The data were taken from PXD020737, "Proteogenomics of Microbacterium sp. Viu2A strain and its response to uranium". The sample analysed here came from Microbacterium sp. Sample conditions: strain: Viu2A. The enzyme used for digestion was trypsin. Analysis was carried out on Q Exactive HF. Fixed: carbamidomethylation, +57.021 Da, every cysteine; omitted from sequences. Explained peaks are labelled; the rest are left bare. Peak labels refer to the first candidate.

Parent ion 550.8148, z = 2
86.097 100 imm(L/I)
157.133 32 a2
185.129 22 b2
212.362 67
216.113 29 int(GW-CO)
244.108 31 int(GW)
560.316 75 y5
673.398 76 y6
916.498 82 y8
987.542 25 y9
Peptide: LAGWLAQVSR
Match confidence: good, 90%
Modifications: none | Elemental formula: C50H81N15O13 | Error: +1.1 ppm | Explained intensity: 88% | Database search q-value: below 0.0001 | Protein match: Uroporphyrinogen decarboxylase (hemE, A0ACD4B4V2) | Protein positions: 179-188 | Measured neutral mass: 1099.615 Da | Residues whose order the peaks leave open: G3-W4, A6-R10